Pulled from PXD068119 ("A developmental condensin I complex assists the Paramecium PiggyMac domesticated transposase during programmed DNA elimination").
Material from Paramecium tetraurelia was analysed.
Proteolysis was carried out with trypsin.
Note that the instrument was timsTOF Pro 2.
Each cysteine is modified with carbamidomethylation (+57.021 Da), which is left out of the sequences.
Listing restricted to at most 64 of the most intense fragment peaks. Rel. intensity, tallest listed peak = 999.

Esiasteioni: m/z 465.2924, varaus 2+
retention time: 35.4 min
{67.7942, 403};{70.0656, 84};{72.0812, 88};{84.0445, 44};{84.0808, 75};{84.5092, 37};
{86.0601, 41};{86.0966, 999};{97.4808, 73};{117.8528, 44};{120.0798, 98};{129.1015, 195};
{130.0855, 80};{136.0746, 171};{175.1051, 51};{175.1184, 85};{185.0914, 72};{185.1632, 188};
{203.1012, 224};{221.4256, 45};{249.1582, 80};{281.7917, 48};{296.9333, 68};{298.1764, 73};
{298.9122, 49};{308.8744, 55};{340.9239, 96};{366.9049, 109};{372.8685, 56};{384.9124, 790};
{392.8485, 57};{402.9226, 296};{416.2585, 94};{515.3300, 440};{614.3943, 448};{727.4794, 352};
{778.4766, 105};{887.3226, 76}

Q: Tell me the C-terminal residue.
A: Arginine, i.e. R.

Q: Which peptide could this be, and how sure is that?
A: TTIVVIQR [confident]

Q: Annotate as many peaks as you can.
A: 72.0812 immonium V, 84.0445 immonium Q-NH3, 86.0966 immonium L/I, 175.1051 a2, 175.1184 y1, 185.0914 b2-H2O, 203.1012 b2, 298.1764 b3-H2O, 416.2585 y3, 515.3300 y4, 614.3943 y5, 727.4794 y6

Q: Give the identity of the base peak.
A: Ion immonium L/I is the peak at m/z 86.0966: the immonium ion of leucine or isoleucine.

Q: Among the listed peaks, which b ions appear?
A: b2.

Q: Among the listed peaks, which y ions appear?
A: y1, y3, y4, y5 and y6.